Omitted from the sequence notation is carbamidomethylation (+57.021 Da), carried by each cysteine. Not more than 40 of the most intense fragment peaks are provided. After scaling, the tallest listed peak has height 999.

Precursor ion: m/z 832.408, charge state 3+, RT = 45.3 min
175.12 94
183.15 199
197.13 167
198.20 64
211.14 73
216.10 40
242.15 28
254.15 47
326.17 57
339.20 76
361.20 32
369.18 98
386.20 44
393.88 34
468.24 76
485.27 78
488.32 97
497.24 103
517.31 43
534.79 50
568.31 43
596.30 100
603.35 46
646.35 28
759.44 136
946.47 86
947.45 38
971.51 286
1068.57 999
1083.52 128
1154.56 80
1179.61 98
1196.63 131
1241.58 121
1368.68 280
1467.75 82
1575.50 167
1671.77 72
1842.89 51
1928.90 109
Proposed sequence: IDPIQSAVNTSQSAHNNDDTLVR
Reliability: 0.90
Molecular formula: C102H167N33O40; Monoisotopic mass: 2494.2048 Da; Protein: RabBD domain-containing protein (A0A3Q0KQC8); Location: 743-765; Stretches of unproven order: I1-P3, I4-Q5, S6-V8, N9-Q12, N16-D18, T20-V22
Annotated peaks:
175.12 94 y1
183.15 199 ?
197.13 167 ?
198.20 64 ?
211.14 73 ?
216.10 40 ?
242.15 28 ?
254.15 47 ?
326.17 57 b3
339.20 76 ?
361.20 32 ?
369.18 98 ?
386.20 44 ?
393.88 34 ?
468.24 76 ?
485.27 78 ?
488.32 97 y4
497.24 103 ?
517.31 43 ?
534.79 50 ?
568.31 43 ?
596.30 100 ?
603.35 46 y5
646.35 28 ?
759.44 136 ?
946.47 86 y8
947.45 38 ?
971.51 286 ?
1068.57 999 ?
1083.52 128 y9
1154.56 80 y10
1179.61 98 ?
1196.63 131 ?
1241.58 121 y11
1368.68 280 ?
1467.75 82 ?
1575.50 167 ?
1671.77 72 y15
1842.89 51 ?
1928.90 109 y18
Likely interfering peptide: VPVGDQPPDIETQIR, 2+, precursor 832.44. Ions: 197.13 (b2) | 468.24 (b5) | 517.31 (y4) | 596.30 (b6) | 646.35 (y5) | 759.44 (y6) | 971.51 (y8) | 1068.57 (y9) | 1196.63 (y10) | 1368.68 (y12) | 1467.75 (y13)

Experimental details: The sample material stems from Schistosoma mansoni. Sample conditions: material: esophageal fragment; time: adult, 45 days after mouse infection. Proteins were cut into peptides with trypsin.